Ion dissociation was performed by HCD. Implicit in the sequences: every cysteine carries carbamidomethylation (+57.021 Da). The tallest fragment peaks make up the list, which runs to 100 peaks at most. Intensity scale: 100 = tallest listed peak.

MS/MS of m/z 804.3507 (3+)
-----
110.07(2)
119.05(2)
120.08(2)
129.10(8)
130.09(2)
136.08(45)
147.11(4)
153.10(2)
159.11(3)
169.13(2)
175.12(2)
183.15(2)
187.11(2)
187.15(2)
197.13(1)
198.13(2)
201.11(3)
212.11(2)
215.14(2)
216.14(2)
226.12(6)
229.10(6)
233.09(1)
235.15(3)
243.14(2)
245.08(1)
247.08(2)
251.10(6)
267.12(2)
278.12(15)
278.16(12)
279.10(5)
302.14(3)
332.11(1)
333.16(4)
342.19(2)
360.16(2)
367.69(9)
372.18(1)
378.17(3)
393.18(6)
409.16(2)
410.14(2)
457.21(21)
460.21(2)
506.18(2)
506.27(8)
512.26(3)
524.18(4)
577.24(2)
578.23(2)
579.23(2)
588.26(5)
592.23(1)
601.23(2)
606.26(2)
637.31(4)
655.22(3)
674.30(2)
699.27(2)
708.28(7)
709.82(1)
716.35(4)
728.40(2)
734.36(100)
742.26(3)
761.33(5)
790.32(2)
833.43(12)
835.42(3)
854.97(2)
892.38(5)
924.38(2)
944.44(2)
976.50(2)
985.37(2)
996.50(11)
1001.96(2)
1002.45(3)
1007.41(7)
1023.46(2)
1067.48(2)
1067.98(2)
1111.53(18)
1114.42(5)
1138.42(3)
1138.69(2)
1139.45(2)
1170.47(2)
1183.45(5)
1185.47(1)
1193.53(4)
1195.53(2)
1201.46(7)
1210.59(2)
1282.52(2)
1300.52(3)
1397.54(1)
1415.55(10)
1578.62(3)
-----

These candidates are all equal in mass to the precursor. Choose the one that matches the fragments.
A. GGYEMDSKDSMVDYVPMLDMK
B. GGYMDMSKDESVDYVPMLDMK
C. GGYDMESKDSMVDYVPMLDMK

Option: B; peptide: GGYMDMSKDESVDYVPMLDMK.

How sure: 99%
Fragment assignments: {"y1-H2O": 129.10, "y1-NH3": 130.09, "Imm-Y": 136.08, "y1": 147.11, "int. SV-CO": 159.11, "int. VP-CO": 169.13, "int. SV": 187.11, "int. VP": 197.13, "int. SK-H2O": 198.13, "int. PM-CO": 201.11, "int. SK": 216.14, "int. PM": 229.10, "int. DE": 245.08, "int. MD": 247.08, "b3": 278.12, "y2": 278.16, "int. SVD": 302.14, "int. DES": 332.11, "int. PML": 342.19, "y6++": 367.69, "int. VDY": 378.17, "y3": 393.18, "b4": 409.16, "int. YMD": 410.14, "int. PMLD": 457.21, "int. SKDE": 460.21, "b5-H2O": 506.18, "y4": 506.27, "b5": 524.18, "int. PMLDM": 588.26, "b11-H2O++": 592.23, "b11++": 601.23, "y5": 637.31, "b6": 655.22, "b13-H2O++": 699.27, "b13++": 708.28, "y6-H2O": 716.35, "y6": 734.36, "b7": 742.26, "y7": 833.43, "y16++": 944.44, "b9": 985.37, "y8": 996.50, "y17++": 1001.96, "y18++": 1067.48, "y18++ iso1": 1067.98, "y9": 1111.53, "b10": 1114.42, "b11-H2O": 1183.45, "b11": 1201.46, "y10": 1210.59, "b12-H2O": 1282.52, "b12": 1300.52, "b13-H2O": 1397.54, "b13": 1415.55, "b14": 1578.62}